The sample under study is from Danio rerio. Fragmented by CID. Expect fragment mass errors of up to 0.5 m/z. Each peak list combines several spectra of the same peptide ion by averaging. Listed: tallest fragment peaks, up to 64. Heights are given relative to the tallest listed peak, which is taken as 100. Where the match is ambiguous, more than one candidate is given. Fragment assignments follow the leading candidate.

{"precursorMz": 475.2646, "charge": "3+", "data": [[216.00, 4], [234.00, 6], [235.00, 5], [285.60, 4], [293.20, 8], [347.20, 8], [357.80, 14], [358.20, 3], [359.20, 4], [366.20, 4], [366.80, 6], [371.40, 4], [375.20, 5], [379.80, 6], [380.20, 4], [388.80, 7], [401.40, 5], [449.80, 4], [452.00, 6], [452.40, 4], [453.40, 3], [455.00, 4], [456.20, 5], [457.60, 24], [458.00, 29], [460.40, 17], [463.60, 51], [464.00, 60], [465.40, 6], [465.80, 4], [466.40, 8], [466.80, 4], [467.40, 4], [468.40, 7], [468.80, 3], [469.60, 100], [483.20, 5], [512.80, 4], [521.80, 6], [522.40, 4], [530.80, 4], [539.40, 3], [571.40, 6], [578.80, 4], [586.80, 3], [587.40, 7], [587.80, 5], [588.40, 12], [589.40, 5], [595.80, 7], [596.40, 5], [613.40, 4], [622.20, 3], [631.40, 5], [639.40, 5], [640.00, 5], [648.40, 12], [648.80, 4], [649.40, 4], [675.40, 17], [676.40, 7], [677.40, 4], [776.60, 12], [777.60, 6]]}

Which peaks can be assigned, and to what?
y3	347.20
y4	460.40
p-18(3+)	469.60
y5	588.40
y5 13C	589.40
b5 or y11(2+)	648.40
y6	675.40
y6 13C	676.40
y7	776.60
y7 13C	777.60

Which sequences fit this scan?
KKDFETSQLLSK - confident, 99%

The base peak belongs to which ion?
What appears at m/z 469.60 is p-18(3+), namely the whole peptide after loss of water.

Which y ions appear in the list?
y3, y4, y5, y6 and y7.

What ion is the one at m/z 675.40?
Peak m/z 675.40 -> y6: the last 6 residues (SQLLSK), charge 1+.